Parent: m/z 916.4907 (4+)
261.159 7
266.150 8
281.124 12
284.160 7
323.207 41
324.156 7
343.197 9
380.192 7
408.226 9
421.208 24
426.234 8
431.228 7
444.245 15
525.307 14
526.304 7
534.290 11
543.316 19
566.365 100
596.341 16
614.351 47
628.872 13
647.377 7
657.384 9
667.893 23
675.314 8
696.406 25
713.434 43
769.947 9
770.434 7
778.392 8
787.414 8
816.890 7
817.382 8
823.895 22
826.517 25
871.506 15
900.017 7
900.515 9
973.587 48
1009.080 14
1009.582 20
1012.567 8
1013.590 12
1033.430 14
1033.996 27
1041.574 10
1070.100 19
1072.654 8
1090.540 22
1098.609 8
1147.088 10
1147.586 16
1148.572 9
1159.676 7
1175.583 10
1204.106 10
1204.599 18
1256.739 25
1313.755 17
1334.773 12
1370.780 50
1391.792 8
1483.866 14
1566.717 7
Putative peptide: VDKTVAPSTC(cam)SKPTC(pam)PPPELLGGPSVFIFPPKPK
Assignment confidence: 0.35
Observed mass: 3661.934 Da
Ion assignments: 566.365: y5, 713.434: y6, 826.517: y7, 973.587: y8, 1072.654: y9, 1159.676: y10, 1256.739: y11, 628.872: y11 2+, 1313.755: y12, 657.384: y12 2+, 1370.780: y13, 1483.866: y14, 1009.080: y19 2+, 343.197: b3, 444.245: b4, 543.316: b5, 614.351: b6, 823.895: b15 2+, 1033.996: b19 2+, 1090.540: b20 2+, 1147.088: b21 2+, 1175.583: b22 2+, 1204.106: b23 2+, 696.406: y6-NH3, 426.234: b4-H2O, 525.307: b5-H2O, 596.341: b6-H2O, 261.159: internal FI, 266.150: internal PSV-H2O, 284.160: internal PSV, 323.207: internal PPK, 324.156: internal PPE, 408.226: internal FIF, 421.208: internal PPPE, 431.228: internal PSVF, 534.290: internal PPPEL, 647.377: internal PPPELL, 1009.582: y19 2+ 13C, 1147.586: b21 2+ 13C, 1204.599: b23 2+ 13C

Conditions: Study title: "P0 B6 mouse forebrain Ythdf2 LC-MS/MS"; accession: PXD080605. Organism(s): Mus musculus. The study identifies proteins that interact with the m6A reader Ythdf2 in newborn (P0) mouse forebrain, and asks how m6A loss changes these interactions. Forebrain lysates from Mettl14 Nestin-Cre conditional knockout and wild-type mice were immunoprecipitated with an anti-Ythdf2 antibody or with control IgG, and the bound proteins were analysed by LC-MS/MS. Recorded for this sample: strain: C57BL/6; material: forebrain; time: postnatal day 0; genotype: wild type; treatment: Ythdf2 antibody pull-down; extract: co-immunoprecipitation, in-gel digest. Digestion: trypsin. Measured on Q Exactive Plus (HCD).